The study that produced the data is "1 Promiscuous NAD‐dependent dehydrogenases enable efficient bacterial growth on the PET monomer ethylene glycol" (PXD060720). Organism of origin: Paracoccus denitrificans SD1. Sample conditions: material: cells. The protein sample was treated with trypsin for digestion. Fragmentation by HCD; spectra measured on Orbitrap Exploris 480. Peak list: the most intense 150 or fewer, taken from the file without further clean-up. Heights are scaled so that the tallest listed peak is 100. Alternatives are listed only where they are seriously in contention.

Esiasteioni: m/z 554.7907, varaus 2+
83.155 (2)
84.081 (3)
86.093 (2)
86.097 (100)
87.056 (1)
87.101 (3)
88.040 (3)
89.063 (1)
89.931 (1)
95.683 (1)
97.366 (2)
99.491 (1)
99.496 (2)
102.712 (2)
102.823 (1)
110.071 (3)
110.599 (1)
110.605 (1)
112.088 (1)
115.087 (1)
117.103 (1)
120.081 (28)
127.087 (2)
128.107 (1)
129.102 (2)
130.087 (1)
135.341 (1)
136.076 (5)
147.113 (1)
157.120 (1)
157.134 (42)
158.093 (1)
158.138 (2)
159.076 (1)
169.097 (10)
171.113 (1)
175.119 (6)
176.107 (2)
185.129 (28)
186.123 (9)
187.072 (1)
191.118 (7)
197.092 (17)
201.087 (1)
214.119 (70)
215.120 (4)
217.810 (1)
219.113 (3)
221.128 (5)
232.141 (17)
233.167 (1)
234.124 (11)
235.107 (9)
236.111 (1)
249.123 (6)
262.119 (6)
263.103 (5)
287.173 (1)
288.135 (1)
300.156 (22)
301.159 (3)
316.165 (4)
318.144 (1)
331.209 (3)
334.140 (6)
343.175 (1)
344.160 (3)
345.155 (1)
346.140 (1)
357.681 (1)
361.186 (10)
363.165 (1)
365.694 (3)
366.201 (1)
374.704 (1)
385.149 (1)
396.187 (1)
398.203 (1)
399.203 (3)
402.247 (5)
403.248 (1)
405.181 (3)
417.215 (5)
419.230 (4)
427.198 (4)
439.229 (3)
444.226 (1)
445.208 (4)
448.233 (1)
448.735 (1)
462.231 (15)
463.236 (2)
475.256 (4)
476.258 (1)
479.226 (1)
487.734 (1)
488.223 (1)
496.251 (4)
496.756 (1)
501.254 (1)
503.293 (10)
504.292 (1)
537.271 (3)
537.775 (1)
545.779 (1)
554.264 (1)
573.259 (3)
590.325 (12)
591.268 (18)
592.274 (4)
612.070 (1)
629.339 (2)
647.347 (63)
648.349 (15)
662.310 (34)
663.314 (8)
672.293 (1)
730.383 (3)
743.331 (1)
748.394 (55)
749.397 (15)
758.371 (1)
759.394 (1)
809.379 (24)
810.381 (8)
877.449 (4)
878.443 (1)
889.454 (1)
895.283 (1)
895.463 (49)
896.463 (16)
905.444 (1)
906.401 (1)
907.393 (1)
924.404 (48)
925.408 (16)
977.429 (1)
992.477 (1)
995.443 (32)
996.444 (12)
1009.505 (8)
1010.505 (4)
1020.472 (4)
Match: VNFTGSTAVGR
Probability correct: 99%
Molecular formula: C47H77N15O16
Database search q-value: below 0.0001
Organism: Paracoccus denitrificans
Ion assignments: imm. N 87.056, imm. R-NH3 112.088, imm. F 120.081, y1-NH3 158.093, TG internal 159.076, AV internal 171.113, y1 175.119, a2 186.123, b2-NH3 197.092, b2 214.119, b2 iso1 215.120, FT-CO internal 221.128, y2 232.141, NF-CO internal 234.124, FT internal 249.123, NF internal 262.119, y3 331.209, b3-H2O 343.175, b3-NH3 344.160, NFT-H2O internal 345.155, b3 361.186, NFT internal 363.165, y8-H2O 2+ 365.694, y8 2+ 374.704, y4 402.247, y4 iso1 403.248, y9-H2O 2+ 439.229, b4-H2O 444.226, b4-NH3 445.208, y9 2+ 448.233, b4 462.231, b4 iso1 463.236, y10-H2O 2+ 496.251, y10-H2O 2+ iso1 496.756, y5 503.293, y5 iso1 504.292, y6 590.325, y7-H2O 629.339, y7 647.347, y7 iso1 648.349, y8-H2O 730.383, y8 748.394, y8 iso1 749.397, b9 877.449, y9 895.463, y9 iso1 896.463, y10-NH3 992.477, y10 1009.505, y10 iso1 1010.505
Likely also present: IADFAETEGR [z=2] - b2 185.129, b3 300.156, y6 662.310, y7 809.379, y8 924.404, y9 995.443